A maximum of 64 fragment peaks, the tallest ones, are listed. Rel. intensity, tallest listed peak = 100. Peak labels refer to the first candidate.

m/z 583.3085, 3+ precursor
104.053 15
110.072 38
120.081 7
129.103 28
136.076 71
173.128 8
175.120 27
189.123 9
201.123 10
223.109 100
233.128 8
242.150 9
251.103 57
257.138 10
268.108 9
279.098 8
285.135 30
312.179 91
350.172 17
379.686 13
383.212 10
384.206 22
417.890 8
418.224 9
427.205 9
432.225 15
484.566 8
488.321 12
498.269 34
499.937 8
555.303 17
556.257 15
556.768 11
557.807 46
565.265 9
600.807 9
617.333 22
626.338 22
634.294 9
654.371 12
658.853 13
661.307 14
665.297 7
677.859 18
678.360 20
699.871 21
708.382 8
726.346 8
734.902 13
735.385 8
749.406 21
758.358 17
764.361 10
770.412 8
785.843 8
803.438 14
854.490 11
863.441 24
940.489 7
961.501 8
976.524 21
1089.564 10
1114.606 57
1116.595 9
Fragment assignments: 110.072 = Imm-H, 120.081 = Imm-F, 136.076 = Imm-Y, 173.128 = int SL-CO, 175.120 = y1, 201.123 = int SL, 223.109 = a2, 251.103 = b2, 285.135 = int FH, 312.179 = y2, 350.172 = b3, 384.206 = int VFH, 427.205 = y3, 499.937 = y12³⁺, 555.303 = y4, 557.807 = y9²⁺, 617.333 = y10-H2O²⁺, 626.338 = y10²⁺, 654.371 = y5, 699.871 = y11²⁺, 749.406 = y12²⁺, 854.490 = y7, 1114.606 = y9
Peptide matches:
  SYVFHPYSLVKDHR, highly likely
Share of listed intensity explained: 59%
Backbone bonds with an ion: 10 of 13
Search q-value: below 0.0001
Protein match: Peptide chain release factor 2 (prfB, A0A1M6BZA1)

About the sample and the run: Species sampled: Desulfofundulus sp. TPOSR. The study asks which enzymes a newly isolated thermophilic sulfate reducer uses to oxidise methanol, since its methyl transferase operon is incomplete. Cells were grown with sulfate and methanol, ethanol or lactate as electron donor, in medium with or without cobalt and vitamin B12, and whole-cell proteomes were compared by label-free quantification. The sample: strain: TPOSR (DSM 110707); genome: GCF_011393055.1; material: cells; treatment: lactate (20 mM) as electron donor; time: mid-exponential phase. For digestion, trypsin was used. MS2 spectra: HCD, acquired on Orbitrap Exploris 480.